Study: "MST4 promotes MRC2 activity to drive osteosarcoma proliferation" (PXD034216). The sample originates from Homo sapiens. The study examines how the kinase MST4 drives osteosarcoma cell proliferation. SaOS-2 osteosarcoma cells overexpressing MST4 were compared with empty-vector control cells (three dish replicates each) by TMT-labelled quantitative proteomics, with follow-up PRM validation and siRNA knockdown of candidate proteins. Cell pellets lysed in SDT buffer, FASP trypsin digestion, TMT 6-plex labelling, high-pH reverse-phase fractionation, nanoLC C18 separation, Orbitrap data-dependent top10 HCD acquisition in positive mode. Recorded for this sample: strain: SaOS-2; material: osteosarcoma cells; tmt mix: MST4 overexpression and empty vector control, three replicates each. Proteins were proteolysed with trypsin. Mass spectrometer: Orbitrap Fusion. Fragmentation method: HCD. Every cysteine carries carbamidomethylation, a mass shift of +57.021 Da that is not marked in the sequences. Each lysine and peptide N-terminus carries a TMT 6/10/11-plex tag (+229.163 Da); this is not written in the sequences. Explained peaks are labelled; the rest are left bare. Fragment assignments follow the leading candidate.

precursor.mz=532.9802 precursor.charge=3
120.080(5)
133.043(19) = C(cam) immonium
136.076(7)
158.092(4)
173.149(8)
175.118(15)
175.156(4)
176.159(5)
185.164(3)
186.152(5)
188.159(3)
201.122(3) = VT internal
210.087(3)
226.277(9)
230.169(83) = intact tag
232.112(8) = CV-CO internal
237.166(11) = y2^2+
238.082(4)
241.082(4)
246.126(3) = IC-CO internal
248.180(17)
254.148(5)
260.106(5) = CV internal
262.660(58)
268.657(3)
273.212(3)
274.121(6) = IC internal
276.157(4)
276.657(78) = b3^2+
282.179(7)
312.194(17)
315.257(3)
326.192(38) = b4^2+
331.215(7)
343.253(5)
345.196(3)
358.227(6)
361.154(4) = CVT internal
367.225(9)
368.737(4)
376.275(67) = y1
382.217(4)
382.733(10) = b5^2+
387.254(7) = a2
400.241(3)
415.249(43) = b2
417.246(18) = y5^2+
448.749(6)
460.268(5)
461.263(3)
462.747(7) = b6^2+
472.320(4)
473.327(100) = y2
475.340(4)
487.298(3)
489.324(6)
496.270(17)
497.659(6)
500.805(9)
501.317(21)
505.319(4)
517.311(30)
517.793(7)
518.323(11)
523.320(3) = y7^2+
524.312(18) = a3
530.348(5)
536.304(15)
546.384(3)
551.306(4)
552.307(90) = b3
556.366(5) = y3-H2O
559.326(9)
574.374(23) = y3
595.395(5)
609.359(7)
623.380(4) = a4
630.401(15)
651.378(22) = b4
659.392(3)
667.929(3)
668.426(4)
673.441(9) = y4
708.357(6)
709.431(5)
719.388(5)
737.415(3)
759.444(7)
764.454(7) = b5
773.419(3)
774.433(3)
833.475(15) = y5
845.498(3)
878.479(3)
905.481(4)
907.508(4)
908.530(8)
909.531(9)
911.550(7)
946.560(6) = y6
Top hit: GQHVICVTPK [99%]
Mods: only the fixed ones; Calculated mass: 1595.9223 Da; Mass error: -2.2 ppm; Bond coverage: 8 of 9; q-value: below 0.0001; Source protein: Histone acetyltransferase KAT8 (KAT8, Q9H7Z6); Residues: 411-420; Observed mass: 1595.919 Da; Order not fixed by the main ion series: G1-Q2